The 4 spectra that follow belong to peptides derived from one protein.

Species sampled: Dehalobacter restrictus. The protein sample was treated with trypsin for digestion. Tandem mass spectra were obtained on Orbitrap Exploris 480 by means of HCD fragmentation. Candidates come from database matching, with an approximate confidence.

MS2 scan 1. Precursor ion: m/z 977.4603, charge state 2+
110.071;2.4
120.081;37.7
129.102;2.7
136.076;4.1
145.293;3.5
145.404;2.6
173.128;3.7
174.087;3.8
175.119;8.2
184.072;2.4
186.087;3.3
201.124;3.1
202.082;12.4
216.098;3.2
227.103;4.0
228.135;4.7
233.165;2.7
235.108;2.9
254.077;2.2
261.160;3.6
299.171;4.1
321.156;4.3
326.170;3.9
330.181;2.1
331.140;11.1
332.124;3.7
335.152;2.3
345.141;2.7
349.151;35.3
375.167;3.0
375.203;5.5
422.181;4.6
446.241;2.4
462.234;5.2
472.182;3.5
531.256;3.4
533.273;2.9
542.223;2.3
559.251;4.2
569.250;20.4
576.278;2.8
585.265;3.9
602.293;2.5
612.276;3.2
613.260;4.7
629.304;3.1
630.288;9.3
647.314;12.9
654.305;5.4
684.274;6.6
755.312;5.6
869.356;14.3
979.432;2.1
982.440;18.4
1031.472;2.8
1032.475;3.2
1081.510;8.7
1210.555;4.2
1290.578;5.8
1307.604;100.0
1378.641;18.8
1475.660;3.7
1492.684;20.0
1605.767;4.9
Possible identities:
1. NSFLNAPEVLNADFSC[Carbamidomethyl]R (99%)
Matched peaks:
120.081,Imm-F
174.087,a2
175.119,y1
184.072,b2-H2O
186.087,int NA
202.082,b2
227.103,int PE
228.135,int LN
233.165,int FL-CO
235.108,int SF
261.160,int FL
299.171,int LNA
321.156,a3
326.170,int PEV
331.140,b3-H2O
332.124,b3-NH3
335.152,y2
349.151,b3
375.203,int FLN
422.181,y3
446.241,int FLNA
462.234,b4
559.251,b5-NH3
569.250,y4
576.278,b5
629.304,b6-H2O
630.288,b6-NH3
647.314,b6
654.305,y11^2
684.274,y5
755.312,y6
869.356,y7
982.440,y8
1081.510,y9
1210.555,y10
1290.578,y11-NH3
1307.604,y11
1378.641,y12
1475.660,y13-NH3
1492.684,y13
1605.767,y14

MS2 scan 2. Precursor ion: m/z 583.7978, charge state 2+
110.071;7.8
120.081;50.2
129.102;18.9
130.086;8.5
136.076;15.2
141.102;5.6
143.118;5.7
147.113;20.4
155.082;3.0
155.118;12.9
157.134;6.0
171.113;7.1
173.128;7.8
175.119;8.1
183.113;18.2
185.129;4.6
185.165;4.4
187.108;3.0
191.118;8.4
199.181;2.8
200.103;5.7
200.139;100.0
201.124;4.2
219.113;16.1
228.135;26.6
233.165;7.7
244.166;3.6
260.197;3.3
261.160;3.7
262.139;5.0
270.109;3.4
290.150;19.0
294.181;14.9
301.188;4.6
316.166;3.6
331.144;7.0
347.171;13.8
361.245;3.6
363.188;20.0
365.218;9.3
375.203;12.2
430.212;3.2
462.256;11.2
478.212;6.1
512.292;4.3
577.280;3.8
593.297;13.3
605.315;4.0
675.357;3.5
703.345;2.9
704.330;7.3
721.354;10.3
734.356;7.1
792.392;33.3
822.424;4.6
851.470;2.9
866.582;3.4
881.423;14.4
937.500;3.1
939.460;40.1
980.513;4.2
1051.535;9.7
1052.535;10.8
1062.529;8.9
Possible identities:
1. NLFAQMVTDK (99%)
Matched peaks:
120.081,Imm-F
129.102,y1-H2O
130.086,y1-NH3
147.113,y1
173.128,int VT-CO
183.113,int VT-H2O
191.118,int FA-CO
200.103,int AQ
200.139,a2
201.124,int VT
219.113,int FA
228.135,b2
233.165,int LF-CO
261.160,int LF
262.139,y2
331.144,int AQM
347.171,int FAQ
363.188,y3
375.203,b3
430.212,int AQMV
462.256,y4
478.212,int FAQM
593.297,y5
703.345,y6-H2O
704.330,y6-NH3
721.354,y6
792.392,y7
939.460,y8

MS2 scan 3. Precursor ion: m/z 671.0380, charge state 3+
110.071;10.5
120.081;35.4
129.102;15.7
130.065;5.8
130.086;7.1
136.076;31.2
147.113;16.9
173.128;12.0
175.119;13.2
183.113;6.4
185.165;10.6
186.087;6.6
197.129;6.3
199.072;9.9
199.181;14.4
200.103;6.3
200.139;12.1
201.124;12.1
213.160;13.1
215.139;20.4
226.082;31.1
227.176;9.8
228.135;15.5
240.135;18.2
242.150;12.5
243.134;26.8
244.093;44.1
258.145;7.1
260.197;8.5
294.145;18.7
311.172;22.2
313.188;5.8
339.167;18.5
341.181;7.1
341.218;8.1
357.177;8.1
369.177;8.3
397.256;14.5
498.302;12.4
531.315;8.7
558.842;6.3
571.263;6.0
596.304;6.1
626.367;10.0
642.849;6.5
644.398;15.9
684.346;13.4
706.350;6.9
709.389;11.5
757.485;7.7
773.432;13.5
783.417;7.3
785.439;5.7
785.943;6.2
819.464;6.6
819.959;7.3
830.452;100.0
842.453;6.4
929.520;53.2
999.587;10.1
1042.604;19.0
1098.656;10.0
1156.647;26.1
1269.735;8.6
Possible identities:
1. ENIQGSLLNLVGFQTHLK (99%)
Matched peaks:
110.071,Imm-H
120.081,Imm-F
129.102,y1-H2O
130.086,y1-NH3
147.113,y1
173.128,int SL-CO
183.113,int SL-H2O
185.165,int LV-CO
186.087,int QG
199.181,int LL-CO
200.139,int NI-CO
201.124,int SL
213.160,int LV
226.082,b2-H2O
227.176,int LL
228.135,int NI
240.135,int GSL-H2O
242.150,int IQ
244.093,b2
258.145,int GSL
260.197,y2
339.167,b3-H2O
341.218,int LLN
357.177,b3
397.256,y3
498.302,y4
626.367,y5
773.432,y6
830.452,y7
929.520,y8
1042.604,y9
1156.647,y10
1269.735,y11

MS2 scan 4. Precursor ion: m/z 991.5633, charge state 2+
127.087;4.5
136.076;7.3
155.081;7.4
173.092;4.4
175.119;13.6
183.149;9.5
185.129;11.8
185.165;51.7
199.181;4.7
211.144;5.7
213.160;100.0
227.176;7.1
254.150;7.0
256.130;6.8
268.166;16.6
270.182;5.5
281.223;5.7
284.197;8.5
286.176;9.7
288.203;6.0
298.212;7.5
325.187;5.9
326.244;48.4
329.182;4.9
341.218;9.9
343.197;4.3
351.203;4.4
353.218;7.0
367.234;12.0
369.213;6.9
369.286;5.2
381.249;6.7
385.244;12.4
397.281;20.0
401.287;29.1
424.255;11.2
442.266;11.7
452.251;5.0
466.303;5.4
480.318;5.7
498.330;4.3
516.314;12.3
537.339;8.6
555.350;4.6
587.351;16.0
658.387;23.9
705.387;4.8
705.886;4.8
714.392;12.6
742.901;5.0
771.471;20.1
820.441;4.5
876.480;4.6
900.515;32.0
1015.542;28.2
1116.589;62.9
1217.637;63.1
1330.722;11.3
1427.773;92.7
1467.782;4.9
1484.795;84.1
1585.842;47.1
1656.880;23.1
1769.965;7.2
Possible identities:
1. VIIATGPLTTDELAADILR (99%)
Matched peaks:
127.087,int GP-CO
155.081,int GP
173.092,int AT
175.119,y1
183.149,int PL-CO
185.129,int IA
185.165,a2
199.181,int II-CO
211.144,int PL
213.160,b2
227.176,int II
256.130,int TGP
268.166,int GPL
286.176,int IAT
288.203,y2
298.212,int IIA
326.244,b3
343.197,int IATG
369.213,int TGPL
369.286,a4
397.281,b4
401.287,y3
480.318,b5-H2O
498.330,b5
516.314,y4
537.339,b6-H2O
555.350,b6
587.351,y5
658.387,y6
705.387,y13-H2O^2
705.886,y13-H2O^2 M+1
714.392,y13^2
742.901,y14^2
771.471,y7
876.480,y17-H2O^2
900.515,y8
1015.542,y9
1116.589,y10
1217.637,y11
1330.722,y12
1427.773,y13
1484.795,y14
1585.842,y15
1656.880,y16
1769.965,y17

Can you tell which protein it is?
Methylenetetrahydrofolate--tRNA-(uracil-5-)-methyltransferase TrmFO (trmFO, A0A857DJ34).

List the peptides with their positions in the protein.
NLFAQMVTDK (98-107), VIIATGPLTTDELAADILR (130-148), ENIQGSLLNLVGFQTHLK (267-284), NSFLNAPEVLNADFSCR (312-328).

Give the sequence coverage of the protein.
A total of 64 of 436 residues (15%).